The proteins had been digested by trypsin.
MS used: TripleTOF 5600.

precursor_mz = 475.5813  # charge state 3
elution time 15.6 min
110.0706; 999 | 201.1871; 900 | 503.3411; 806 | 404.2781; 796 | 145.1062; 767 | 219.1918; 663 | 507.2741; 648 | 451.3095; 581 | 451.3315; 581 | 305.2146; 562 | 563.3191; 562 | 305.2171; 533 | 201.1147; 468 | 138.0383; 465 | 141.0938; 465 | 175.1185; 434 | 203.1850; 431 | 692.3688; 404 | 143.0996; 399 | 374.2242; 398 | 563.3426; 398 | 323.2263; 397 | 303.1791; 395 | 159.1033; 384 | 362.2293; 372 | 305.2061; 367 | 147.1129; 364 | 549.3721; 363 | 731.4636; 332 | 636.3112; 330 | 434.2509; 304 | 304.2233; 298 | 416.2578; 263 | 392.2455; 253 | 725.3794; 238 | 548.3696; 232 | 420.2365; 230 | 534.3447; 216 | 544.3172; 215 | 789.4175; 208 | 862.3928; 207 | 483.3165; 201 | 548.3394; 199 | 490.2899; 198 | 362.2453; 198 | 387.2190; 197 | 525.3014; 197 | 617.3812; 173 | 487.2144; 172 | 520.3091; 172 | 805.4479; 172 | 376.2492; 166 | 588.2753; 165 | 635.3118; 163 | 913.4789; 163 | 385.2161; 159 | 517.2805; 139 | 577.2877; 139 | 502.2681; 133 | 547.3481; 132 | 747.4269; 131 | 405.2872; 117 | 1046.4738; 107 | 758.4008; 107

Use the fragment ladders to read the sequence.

With m/z 475.5813 and charge 3+, the precursor has a neutral mass of 1423.722 Da.

The y ions, taken from the C-terminus, build up from water plus a proton (19.018):
y1 175.1185: +156.1007 = R
y ion 303.1791: +128.0606 = a gap consistent with Q, or A + G
y ion 416.2578: +113.0787 = L/I
y ion 563.3191: +147.0613 = F
y ion 692.3688: +129.0497 = E
y ion 789.4175: +97.0487 = P
From the end of the y ladder to the whole peptide (MH+): 635.31 = residues left unassigned

b series (read from the N-terminus; start 1.007, a proton):
b1 392.2455: +391.2382 = S with the terminal +304.21
b2 507.2741: +115.0286 = D
b3 636.3112: +129.0371 = E
b5 862.3928: +226.0816 = a gap consistent with E + P

Partial sequence: (+304.21)-SDEPEFL[gap 128.0606]R. L = Leu or Ile.

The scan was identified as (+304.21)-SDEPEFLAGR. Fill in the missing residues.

AG weighs 128.059, for the gap of 128.0606.
The whole peptide comes to 1423.725 Da, against 1423.722 measured.

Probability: 90%
Labelled peaks: 175.1185 -> y1 | 303.1791 -> y3 | 392.2455 -> b1 | 416.2578 -> y4 | 507.2741 -> b2 | 563.3191 -> y5 | 636.3112 -> b3 | 692.3688 -> y6 | 789.4175 -> y7 | 862.3928 -> b5